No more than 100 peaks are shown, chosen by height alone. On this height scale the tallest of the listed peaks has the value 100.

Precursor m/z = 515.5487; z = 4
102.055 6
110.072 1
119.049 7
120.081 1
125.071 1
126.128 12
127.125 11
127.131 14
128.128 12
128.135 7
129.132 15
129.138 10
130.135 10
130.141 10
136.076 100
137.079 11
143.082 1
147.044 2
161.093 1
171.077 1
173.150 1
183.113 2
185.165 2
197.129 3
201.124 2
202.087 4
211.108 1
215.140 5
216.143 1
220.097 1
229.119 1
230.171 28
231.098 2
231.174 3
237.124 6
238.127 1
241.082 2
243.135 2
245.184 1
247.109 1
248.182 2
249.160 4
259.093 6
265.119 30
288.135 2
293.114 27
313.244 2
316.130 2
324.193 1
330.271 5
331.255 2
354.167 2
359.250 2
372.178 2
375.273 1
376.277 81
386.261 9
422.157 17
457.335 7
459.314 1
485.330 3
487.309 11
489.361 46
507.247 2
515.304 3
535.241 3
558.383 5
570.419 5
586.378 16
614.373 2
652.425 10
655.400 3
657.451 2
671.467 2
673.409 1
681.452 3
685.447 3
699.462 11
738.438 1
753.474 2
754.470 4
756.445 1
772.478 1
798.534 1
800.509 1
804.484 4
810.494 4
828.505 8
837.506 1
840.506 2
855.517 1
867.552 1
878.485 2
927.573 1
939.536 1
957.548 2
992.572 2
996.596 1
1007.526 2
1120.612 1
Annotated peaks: y1 at 376.28, y2 at 489.36, y2²⁺ at 245.18, y3 at 652.43, y4 at 753.47, y5 at 840.51, b2 at 293.11, b3 at 422.16, b4 at 535.24, b7 at 1120.61, y1-NH3 at 359.25, a2 at 265.12, a4 at 507.25, internal EV-CO at 201.12, internal EV-H2O at 211.11, internal EI-CO at 215.14, internal EV at 229.12, internal EE-CO at 231.10, internal EE-H2O at 241.08, internal EI at 243.14, internal EE at 259.09, internal EEI-H2O at 354.17, internal EEI at 372.18, internal VK(tmt) at 457.34, internal K(tmt)E-CO at 459.31, internal K(tmt)E at 487.31, internal IVK(tmt) at 570.42, internal VK(tmt)E at 586.38, internal K(tmt)EVS at 673.41, internal VK(tmt)EV at 685.45, internal EIVK(tmt) at 699.46, E immonium at 102.06, Y immonium at 136.08, tag ion at 230.17, reporter at 126.13, reporter at 127.13, reporter at 127.13, reporter at 128.13, reporter at 128.14, reporter at 129.13, reporter at 129.14, reporter at 130.14, reporter at 130.14, Y immonium iso1 at 137.08, internal EI-CO iso1 at 216.14, tag ion iso1 at 231.17
Rank 1: YEEIVK(tmt)EVSTYIK(tmt)
Estimated probability: 0.99
Could also be: none found
Mods: a TMT 6/10/11-plex tag on K6 and a TMT 6/10/11-plex tag on K13
Elemental formula: C90[13C]8H157N17[15N]2O28
Share of listed intensity explained: 81%
Cleavages seen: 9 of 12
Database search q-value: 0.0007
Measured neutral mass: 2058.166 Da
Order taken from the database: Y1-E2, V5-E7

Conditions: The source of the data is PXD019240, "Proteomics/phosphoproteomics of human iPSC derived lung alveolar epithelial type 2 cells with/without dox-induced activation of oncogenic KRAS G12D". This one is from Homo sapiens. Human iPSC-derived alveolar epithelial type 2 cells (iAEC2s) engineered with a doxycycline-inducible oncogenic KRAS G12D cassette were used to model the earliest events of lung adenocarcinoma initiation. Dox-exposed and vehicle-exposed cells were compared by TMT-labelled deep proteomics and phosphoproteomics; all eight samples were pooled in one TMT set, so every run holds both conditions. Recorded for this sample: strain: iPSC line with NKX2-1 GFP and SFTPC tdTomato reporters; material: iPSC-derived alveolar epithelial type 2 cells; genotype: doxycycline-inducible KRAS G12D in AAVS1; extract: whole proteome; tmt mix: doxycycline vs vehicle. The digesting enzyme was trypsin. Instrument of acquisition: Q Exactive HF-X. Fragment peaks have been charge-reduced to 1+ wherever their charge could be determined.